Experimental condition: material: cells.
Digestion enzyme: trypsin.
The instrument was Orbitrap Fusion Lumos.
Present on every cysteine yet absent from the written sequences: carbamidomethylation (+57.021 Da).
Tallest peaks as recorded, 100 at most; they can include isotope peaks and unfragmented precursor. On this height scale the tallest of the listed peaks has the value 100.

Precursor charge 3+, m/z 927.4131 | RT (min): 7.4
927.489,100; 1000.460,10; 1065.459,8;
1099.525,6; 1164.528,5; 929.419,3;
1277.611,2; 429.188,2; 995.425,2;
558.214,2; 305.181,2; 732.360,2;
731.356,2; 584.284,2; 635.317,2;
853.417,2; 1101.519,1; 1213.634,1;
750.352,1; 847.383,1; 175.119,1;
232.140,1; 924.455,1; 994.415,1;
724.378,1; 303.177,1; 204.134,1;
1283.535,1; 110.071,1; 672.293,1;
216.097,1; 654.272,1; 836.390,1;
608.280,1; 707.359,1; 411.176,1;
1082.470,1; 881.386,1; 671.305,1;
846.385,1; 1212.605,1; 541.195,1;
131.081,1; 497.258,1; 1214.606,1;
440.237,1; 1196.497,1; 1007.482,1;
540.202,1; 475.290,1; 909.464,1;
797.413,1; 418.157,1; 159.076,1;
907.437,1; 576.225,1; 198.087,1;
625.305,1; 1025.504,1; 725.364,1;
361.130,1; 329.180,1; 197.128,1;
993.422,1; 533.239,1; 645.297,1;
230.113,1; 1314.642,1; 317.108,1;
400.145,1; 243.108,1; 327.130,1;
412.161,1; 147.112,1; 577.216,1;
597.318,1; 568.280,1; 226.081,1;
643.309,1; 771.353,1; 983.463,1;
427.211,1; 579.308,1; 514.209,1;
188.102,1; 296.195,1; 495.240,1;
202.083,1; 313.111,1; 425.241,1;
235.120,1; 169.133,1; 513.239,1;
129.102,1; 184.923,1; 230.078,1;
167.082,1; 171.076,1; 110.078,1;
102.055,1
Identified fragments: {"102.06": "immonium E", "110.07": "immonium H", "129.10": "y1-18", "147.11": "y1", "204.13": "y2", "296.20": "internal-PVV", "305.18": "y3", "329.18": "internal-GLTG", "411.18": "b3-18", "412.16": "b3-17", "418.16": "internal-ESNS", "425.24": "internal-PVVE", "427.21": "b7^2", "429.19": "b3", "475.29": "y5", "568.28": "b10-18^2", "608.28": "b5-17", "625.31": "b5", "635.32": "y6", "707.36": "b6-17", "724.38": "b6", "750.35": "y7", "836.39": "b7-17", "853.42": "b7", "881.39": "y8", "907.44": "b8-17", "924.46": "b8", "995.43": "y9", "1007.48": "b9-18", "1025.50": "b9", "1082.47": "y10", "1196.50": "y11", "1283.54": "y12"}
Suggested sequence: QYHPVVEATQNTESNSNMDCGLTGK
Confidence: 0.99
Mods: only the fixed ones; Molecular formula: C113H178N34O44S2; Monoisotopic mass: 2779.2178 Da; Mass error: -0.1 ppm; Order not shown by the fragments: Q1-H3, P4-V5, Q10-E13, G21-L22